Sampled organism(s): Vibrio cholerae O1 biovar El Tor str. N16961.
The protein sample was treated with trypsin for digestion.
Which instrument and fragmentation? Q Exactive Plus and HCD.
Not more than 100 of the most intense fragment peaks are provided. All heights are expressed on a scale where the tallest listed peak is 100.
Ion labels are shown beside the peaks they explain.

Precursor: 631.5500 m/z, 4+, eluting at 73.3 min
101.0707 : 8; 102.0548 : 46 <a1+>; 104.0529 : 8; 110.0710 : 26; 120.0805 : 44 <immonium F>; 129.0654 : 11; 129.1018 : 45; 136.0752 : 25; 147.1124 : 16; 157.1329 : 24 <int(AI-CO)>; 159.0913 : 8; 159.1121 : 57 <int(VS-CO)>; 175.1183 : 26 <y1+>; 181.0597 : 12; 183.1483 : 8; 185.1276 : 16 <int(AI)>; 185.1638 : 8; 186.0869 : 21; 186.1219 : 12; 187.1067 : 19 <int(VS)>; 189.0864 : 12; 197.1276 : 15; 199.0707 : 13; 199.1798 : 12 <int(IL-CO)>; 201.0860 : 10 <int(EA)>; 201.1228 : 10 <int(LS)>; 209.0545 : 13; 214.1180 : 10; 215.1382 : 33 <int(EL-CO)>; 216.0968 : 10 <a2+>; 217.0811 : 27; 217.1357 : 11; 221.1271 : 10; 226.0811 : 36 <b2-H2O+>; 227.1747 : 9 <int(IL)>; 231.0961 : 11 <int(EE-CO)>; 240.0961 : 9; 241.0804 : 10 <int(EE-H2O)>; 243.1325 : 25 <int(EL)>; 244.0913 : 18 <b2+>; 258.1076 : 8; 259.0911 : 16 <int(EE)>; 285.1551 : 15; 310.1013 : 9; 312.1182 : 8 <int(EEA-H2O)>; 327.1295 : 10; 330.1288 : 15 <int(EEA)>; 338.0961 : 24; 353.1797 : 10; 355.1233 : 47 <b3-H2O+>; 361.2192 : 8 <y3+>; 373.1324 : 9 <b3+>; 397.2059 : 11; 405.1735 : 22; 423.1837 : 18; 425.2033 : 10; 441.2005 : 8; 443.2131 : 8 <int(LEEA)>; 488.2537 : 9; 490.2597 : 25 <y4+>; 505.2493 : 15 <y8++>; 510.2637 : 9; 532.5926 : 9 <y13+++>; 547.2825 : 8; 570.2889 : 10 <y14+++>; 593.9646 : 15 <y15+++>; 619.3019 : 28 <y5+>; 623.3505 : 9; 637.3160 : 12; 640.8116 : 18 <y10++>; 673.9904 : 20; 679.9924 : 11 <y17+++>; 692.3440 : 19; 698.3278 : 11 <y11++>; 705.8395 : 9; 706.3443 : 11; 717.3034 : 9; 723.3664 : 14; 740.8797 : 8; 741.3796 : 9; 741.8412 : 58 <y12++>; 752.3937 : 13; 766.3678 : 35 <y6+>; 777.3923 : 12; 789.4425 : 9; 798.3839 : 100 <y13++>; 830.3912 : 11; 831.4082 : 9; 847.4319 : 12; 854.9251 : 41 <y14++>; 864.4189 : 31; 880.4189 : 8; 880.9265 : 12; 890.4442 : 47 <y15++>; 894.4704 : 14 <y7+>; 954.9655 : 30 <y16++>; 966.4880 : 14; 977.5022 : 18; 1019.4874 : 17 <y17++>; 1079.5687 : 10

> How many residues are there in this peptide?
Number of residues: 21.

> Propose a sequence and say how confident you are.
ENELEEAILSDRDDKFEEVSR
Assignment confidence: 99%
Not ruled out: none close